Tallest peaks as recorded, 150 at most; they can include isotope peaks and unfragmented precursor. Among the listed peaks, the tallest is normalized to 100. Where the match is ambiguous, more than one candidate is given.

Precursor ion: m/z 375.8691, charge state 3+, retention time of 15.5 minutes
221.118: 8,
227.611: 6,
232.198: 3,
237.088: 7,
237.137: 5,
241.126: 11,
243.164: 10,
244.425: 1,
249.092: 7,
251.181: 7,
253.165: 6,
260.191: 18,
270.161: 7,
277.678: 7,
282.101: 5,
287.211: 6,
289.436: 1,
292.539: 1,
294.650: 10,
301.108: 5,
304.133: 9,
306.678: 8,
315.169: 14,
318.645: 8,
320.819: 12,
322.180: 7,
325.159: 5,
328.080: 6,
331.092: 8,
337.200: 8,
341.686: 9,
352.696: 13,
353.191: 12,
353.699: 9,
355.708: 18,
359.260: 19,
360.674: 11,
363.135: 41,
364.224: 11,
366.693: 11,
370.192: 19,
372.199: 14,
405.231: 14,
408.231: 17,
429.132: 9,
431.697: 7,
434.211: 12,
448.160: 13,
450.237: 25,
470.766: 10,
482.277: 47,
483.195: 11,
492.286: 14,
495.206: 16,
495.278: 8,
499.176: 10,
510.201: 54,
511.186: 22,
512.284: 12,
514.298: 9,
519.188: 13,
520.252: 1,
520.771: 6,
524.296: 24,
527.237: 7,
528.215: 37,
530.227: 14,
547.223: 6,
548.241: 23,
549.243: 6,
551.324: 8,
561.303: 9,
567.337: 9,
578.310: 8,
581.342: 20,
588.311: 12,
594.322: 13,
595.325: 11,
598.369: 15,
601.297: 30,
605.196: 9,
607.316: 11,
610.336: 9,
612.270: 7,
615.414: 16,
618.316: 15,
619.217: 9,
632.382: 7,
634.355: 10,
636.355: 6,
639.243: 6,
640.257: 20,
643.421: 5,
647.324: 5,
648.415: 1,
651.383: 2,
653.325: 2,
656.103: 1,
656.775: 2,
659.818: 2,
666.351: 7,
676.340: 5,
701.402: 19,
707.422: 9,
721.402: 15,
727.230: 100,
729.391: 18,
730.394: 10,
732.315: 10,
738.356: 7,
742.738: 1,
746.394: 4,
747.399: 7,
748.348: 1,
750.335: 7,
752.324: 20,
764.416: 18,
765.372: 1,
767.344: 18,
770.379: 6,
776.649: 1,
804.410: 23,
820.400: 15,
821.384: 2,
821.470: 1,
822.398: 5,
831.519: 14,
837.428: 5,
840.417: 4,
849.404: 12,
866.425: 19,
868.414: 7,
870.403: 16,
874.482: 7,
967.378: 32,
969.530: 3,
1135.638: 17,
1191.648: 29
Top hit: (pyro)-QHDFQKVKL
P(correct): 90%
PTMs: cyclisation to pyroglutamate on the N-terminus
Elemental formula: C52H80N14O14
Monoisotopic mass: 1124.5978 Da
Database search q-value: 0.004
Taxon: Homo sapiens
Fragment matches: 260.191 = y2, 359.260 = y3, 615.414 = y5, 249.092 = b2, 511.186 = b4, 639.243 = b5, 767.344 = b6, 866.425 = b7, 243.164 = y2-17, 598.369 = y5-17, 750.335 = b6-17, 849.404 = b7-17, 483.195 = a4, 370.192 = p-17^3+

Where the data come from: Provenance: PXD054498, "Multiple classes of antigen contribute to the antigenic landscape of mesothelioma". Organism of origin: Homo sapiens. Sample details: material: pleural effusion cells; clinical group: epithelioid malignant pleural mesothelioma; extract: HLA class I peptides (W6/32 immunoprecipitation). Take into account that no protease digestion was applied to these peptides. Instrument for these spectra: Bruker Daltonics timsTOF series.